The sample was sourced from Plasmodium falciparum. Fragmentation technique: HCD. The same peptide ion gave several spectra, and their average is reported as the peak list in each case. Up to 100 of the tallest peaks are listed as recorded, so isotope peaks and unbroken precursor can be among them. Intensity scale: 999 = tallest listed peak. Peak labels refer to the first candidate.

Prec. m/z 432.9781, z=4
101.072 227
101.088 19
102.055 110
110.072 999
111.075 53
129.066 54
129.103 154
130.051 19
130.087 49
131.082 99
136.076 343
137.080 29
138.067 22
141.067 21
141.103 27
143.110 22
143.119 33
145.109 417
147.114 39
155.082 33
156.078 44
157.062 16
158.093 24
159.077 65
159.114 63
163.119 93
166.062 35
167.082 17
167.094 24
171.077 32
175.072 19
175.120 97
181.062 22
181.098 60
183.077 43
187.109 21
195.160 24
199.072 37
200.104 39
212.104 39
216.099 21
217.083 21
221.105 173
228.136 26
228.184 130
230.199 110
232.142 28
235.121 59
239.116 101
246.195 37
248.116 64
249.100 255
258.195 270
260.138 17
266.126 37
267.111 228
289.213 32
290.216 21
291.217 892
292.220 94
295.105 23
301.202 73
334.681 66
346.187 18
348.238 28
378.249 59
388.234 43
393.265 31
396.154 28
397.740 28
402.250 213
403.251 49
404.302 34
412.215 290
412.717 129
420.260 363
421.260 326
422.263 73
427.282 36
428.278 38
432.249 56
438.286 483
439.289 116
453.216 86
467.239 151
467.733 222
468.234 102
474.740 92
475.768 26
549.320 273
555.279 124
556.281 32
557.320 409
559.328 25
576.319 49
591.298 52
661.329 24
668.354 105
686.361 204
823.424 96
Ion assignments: 291.22 (y1 +K(+144.10)), 420.26 (y2 +E), 557.32 (y3 +H), 686.36 (y4 +E), 823.42 (y5 +H), 412.22 (y5^2), 555.28 (y8^2 +SAQ), 258.20 (b1 +(+144.10)-L), 549.32 (b3 +YQ), 402.25 (y2-H2O), 668.35 (y4-H2O), 334.68 (y4-H2O^2), 467.24 (y6-H2O^2), 467.73 (y6-NH3^2), 230.20 (a1), 393.27 (a2), 131.08 (internal-AS-CO), 141.07 (internal-AS-H2O), 159.08 (internal-AS), 200.10 (internal-QA), 239.12 (internal-HE-CO), 249.10 (internal-HE-H2O), 266.13 (internal-QH), 267.11 (internal-HE), 396.15 (internal-EHE), 101.07 (immonium Q), 102.06 (immonium E), 110.07 (immonium H), 136.08 (immonium Y), 145.11 (cleaved tag), 111.08 (immonium H 13C), 137.08 (immonium Y 13C), 292.22 (y1 13C), 403.25 (y2-H2O 13C), 412.72 (y5^2 13C), 468.23 (y6-NH3^2 13C)
What it could be: {"(+144.10)-LYQASAQHEHEK(+144.10)": "99%"}
Residues the ladder does not order: Y2-Q3, S5-Q7